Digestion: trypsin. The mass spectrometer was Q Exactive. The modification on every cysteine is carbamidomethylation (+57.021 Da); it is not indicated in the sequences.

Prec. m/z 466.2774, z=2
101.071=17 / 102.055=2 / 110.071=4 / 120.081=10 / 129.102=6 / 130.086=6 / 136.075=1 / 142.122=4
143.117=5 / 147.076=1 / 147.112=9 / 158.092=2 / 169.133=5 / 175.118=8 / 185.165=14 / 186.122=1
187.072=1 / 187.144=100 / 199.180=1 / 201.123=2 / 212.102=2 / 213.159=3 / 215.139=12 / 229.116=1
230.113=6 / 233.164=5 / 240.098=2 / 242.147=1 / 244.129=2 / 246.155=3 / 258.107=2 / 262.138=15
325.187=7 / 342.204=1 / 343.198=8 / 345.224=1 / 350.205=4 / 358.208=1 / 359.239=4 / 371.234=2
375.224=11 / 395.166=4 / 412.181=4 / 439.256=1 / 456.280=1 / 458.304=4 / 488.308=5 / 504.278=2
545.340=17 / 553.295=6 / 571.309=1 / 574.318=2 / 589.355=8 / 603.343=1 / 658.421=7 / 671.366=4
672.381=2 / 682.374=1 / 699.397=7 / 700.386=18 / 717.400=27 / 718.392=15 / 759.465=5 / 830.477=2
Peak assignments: 147.112 [y(1)]; 262.138 [y(2)]; 375.224 [y(3)]; 488.308 [y(4)]; 589.355 [y(5)]; 215.139 [b(2)]; 343.198 [b(3)]; 129.102 [y(1)-H2O]; 130.086 [y(1)-NH3]; 244.129 [y(2)-H2O]; 699.397 [y(6)-H2O]; 700.386 [y(6)-NH3]; 350.205 [y(6)-H2O^2]; 325.187 [b(3)-H2O]; 187.144 [a(2)]; 201.123 [internal-ID-CO]; 212.102 [internal-QT-H2O]; 229.116 [internal-ID]; 230.113 [internal-QT]; 242.147 [internal-IQ]; 342.204 [internal-LID]; 456.280 [internal-IQTL]; 101.071 [imm(Q)]
Best match: TIQTLIDK (high, 99%)
PTMs: none; Elemental formula: C41H74N10O14; Monoisotopic mass: 930.5386 Da; Explained intensity: 57%; Precursor neutral mass: 930.540 Da